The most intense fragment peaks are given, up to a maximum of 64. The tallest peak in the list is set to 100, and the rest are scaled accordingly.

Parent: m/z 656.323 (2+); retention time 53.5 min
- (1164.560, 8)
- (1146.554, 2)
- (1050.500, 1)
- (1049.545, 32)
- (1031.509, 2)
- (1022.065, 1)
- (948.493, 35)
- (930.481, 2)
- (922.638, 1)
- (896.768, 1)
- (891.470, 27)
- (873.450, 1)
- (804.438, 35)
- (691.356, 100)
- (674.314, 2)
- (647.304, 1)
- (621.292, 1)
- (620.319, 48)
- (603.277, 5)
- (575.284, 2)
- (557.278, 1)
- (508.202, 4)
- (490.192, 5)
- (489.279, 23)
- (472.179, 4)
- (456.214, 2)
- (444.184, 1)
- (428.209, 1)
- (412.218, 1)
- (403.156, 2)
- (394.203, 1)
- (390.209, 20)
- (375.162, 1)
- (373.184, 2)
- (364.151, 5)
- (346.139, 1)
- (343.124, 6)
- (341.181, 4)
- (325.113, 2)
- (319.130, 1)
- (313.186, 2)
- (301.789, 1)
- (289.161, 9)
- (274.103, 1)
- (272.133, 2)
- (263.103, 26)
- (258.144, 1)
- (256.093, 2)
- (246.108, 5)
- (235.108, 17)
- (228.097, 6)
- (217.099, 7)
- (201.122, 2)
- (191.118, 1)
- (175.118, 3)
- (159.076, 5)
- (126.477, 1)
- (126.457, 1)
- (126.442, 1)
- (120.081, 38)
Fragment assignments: 175.118 = y1, 289.161 = y3, 390.209 = y4, 489.279 = y5, 620.319 = y6, 691.356 = y7, 804.438 = y8, 891.470 = y9, 948.493 = y10, 1049.545 = y11, 1164.560 = y12, 263.103 = b2, 364.151 = b3, 508.202 = b5, 621.292 = b6, 272.133 = y3-NH3, 373.184 = y4-NH3, 873.450 = y9-H2O, 930.481 = y10-H2O, 1146.554 = y12-H2O, 346.139 = b3-H2O, 403.156 = b4-H2O, 490.192 = b5-H2O, 603.277 = b6-H2O, 674.314 = b7-H2O, 235.108 = a2, 159.076 = internal TG, 201.122 = internal SI, 228.097 = internal TGS-H2O, 246.108 = internal TGS, 256.093 = internal DTG-H2O, 258.144 = internal GSI, 274.103 = internal DTG, 120.081 = imm F
Sequences that fit: {"FDTGSIAMVTGGR": "99%"}
Formula: C55H90N16O19S
Calculated monoisotopic mass: 1310.6289 Da
Intensity explained: 91%
Cleavages seen: 11 of 12
Protein: 40S ribosomal protein S4 (SMACR_05267, A0A8S9A292)
Residues: 175-187
Residues the ladder does not order: none

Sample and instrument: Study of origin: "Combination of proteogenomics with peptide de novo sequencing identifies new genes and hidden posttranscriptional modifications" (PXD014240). Sample: Sordaria macrospora. Experimental condition: strain: R19027 (wild type); genotype: wild type; genome: PRJNA391581; material: mycelium; time: 7 days; medium: BMM liquid medium; method: trypsin digestion, pH 8. Digest: trypsin.